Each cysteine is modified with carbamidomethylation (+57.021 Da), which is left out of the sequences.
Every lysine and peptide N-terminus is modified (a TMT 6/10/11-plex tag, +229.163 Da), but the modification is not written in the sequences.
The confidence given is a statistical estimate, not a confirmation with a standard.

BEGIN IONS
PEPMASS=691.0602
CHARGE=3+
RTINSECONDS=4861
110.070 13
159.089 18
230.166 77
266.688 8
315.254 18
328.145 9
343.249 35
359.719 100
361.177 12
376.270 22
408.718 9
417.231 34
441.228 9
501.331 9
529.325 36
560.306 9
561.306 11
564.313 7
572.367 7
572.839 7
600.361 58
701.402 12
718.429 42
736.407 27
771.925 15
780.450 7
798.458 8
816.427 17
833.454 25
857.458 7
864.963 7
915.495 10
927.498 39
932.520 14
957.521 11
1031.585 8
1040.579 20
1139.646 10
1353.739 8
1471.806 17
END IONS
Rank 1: LWAPTELVVN(+0.98)GERK (99%)
Modifications: deamidation on N10
Elemental formula: C89[13C]8H157N21[15N]2O26
Monoisotopic mass: 2070.1879 Da
Error: -14.1 ppm
Explained intensity: 91%
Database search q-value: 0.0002
Annotation: 359.719 y4++, 230.166 tag ion, 600.361 b3+, 718.429 y4+, 927.498 b6+, 529.325 b2+, 343.249 b1+, 417.231 y5++, 736.407 y11++, 833.454 y5+, 376.270 y1+, 1040.579 b7+, 315.254 a1+, 159.089 imm. W, 1471.806 y11+, 816.427 y5-NH3+, 771.925 y12++, 932.520 y6+, 701.402 y4-NH3+, 1139.646 b8+, 915.495 y6-NH3+, 408.718 y5-NH3++, 501.331 a2+, 328.145 internal PTE, 441.228 internal PTEL, 798.458 b5+, 1353.739 b10+, 266.688 y2++, 1031.585 y7+, 572.839 y8++, 780.450 b5-H2O+, 864.963 y13++, 572.367 a3+

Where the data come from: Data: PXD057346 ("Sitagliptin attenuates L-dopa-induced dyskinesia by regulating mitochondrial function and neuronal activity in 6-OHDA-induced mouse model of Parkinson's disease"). Source species: Mus musculus. Conditions of this sample: run type: fraction series; material: striatum; mixed conditions: vehicle + L-dopa and sitagliptin + L-dopa; fraction: fraction 09. The proteins had been digested by trypsin. Note that the data were acquired on Orbitrap Exploris 240 with HCD fragmentation.